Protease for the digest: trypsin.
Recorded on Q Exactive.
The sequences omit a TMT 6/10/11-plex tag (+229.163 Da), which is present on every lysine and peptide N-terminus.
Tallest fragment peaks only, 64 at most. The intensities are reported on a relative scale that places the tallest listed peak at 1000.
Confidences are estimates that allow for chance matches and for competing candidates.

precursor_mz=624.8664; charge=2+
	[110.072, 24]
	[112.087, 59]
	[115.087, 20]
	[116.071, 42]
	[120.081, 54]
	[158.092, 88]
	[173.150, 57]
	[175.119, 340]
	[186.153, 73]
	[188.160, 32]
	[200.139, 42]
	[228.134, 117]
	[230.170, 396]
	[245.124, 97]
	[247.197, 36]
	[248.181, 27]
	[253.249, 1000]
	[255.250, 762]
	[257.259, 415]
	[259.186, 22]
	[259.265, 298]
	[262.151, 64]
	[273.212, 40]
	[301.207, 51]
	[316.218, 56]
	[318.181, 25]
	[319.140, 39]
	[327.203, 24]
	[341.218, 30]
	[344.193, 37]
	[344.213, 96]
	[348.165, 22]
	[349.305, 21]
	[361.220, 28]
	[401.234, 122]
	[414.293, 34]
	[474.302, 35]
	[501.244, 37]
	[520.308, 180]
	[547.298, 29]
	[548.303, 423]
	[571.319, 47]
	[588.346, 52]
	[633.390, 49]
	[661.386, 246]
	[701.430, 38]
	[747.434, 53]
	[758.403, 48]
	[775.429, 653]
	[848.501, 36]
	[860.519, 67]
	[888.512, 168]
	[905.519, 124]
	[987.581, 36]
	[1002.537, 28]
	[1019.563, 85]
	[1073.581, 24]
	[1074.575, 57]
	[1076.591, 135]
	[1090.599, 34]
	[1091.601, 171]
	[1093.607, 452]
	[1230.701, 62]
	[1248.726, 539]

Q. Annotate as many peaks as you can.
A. b5 (775.429); prec (1248.726); b3 (548.303); cleaved tag (230.170); y1 (175.119); b4 (661.386); a3 (520.308); b6 (888.512); y8 (905.519); b2 (401.234); y2-NH3 (245.124); b1 (344.213); y1-NH3 (158.092); a6 (860.519); y2 (262.151); imm(R-NH3) (112.087); a1 (316.218); imm(F) (120.081); a5 (747.434); y5 (588.346); a4 (633.390); b5-NH3 (758.403); y5-NH3 (571.319); y6 (701.430); y3-NH3 (344.193); b7 (987.581); y7 (848.501); y4 (474.302); internal INL (341.218); y3 (361.220); internal GFI (318.181); internal NLV (327.203)

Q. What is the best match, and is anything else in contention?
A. NGFINLVSR
Assignment confidence: confident

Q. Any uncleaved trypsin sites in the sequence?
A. Missed sites: 0.

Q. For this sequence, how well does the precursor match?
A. The computed m/z is 624.8667; the error is therefore -0.5 ppm.

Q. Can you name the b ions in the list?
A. b1, b2, b3, b4, b5, b6 and b7.